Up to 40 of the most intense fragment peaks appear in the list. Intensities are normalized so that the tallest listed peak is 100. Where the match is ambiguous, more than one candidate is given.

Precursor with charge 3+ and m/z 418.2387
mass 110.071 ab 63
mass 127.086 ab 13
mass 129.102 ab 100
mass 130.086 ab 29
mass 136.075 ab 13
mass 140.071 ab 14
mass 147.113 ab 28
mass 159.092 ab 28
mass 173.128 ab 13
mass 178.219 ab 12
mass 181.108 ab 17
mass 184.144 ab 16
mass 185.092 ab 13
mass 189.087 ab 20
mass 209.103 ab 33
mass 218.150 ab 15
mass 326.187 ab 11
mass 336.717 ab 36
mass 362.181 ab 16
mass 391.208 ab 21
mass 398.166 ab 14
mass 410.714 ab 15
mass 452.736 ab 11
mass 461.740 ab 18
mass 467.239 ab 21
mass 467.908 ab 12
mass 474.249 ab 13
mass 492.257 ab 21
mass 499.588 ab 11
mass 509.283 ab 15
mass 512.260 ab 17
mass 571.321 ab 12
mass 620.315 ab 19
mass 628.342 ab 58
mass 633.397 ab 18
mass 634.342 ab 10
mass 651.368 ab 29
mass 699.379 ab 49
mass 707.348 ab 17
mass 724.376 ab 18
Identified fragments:
y1 147.113
y2 218.150
y6 633.397
b3 391.208
b4 492.257
b5 620.315
b6 707.348
b8++ 461.740
y1-H2O 129.102
y1-NH3 130.086
b4-H2O 474.249
b8-H2O++ 452.736
b9-H2O++ 509.283
Potential peptides:
#1 RSFTQSKSLAK | very high
Monoisotopic mass: 1251.6935 Da | Mass error: +0.6 ppm | Intensity explained: 36% | Bond coverage: 7 of 10 | Observed mass: 1251.694 Da

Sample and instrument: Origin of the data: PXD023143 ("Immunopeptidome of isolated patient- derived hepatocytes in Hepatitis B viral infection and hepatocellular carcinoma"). Species of origin: Homo sapiens. Sample details: extract: HLA-I bound peptides (immunoprecipitation). The peptides were analyzed without enzymatic digestion. Fragmentation was carried out by HCD, with Orbitrap Fusion Lumos as the instrument.